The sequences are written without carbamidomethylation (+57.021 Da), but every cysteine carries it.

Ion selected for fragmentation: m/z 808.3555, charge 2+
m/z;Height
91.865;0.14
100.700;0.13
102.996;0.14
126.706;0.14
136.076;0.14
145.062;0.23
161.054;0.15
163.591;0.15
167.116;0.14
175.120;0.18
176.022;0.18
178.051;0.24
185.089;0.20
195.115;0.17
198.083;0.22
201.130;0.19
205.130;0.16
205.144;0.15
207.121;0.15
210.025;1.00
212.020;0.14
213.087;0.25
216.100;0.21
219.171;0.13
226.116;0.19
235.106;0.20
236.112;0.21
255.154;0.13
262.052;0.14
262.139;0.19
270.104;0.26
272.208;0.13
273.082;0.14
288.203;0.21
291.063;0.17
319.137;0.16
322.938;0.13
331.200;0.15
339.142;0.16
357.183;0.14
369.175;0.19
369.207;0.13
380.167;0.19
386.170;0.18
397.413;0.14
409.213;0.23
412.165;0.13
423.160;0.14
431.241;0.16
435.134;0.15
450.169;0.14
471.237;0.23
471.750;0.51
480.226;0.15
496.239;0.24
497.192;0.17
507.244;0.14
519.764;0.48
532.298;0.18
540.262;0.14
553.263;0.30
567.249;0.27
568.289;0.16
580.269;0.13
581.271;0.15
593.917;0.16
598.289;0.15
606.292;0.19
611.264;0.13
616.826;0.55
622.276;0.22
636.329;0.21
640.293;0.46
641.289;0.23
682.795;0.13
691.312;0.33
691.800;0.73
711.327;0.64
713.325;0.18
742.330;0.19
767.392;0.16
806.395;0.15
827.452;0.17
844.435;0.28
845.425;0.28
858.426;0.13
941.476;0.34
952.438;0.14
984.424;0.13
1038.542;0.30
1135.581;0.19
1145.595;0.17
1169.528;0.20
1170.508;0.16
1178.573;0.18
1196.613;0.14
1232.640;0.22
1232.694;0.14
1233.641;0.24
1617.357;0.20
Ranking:
1) FSPDGQCIASGSFDK 99%
Molecular formula: C69H102N18O25S; Error: -1.2 ppm; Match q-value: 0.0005; Protein: Uncharacterized protein (CHLRE_06g255400v5, A0A2K3DMA3); Protein's organism: Chlamydomonas reinhardtii; Neutral mass: 1614.696 Da; Residues the ladder does not order: F1-S2, P3-D4, G5-I8, D14-K15
Fragment ions: y7 = 711.327 | y6 = 640.293 | y13^2+ = 691.312 | y5 = 553.263 | y4 = 496.239 | y3 = 409.213 | y6-H2O = 622.276 | b2 = 235.106 | y11 = 1169.528 | y2 = 262.139 | y8-H2O = 806.395 | y13-NH3^2+ = 682.795

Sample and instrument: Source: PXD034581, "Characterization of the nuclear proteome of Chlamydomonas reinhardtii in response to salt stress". Sample species: Chlamydomonas reinhardtii. Sample details: strain: CC-503 cw92 mt+; material: cells; extract: nuclear proteins; medium: TAP medium; time: 24 h. Cleavage enzyme: trypsin. Instrument of acquisition: maXis.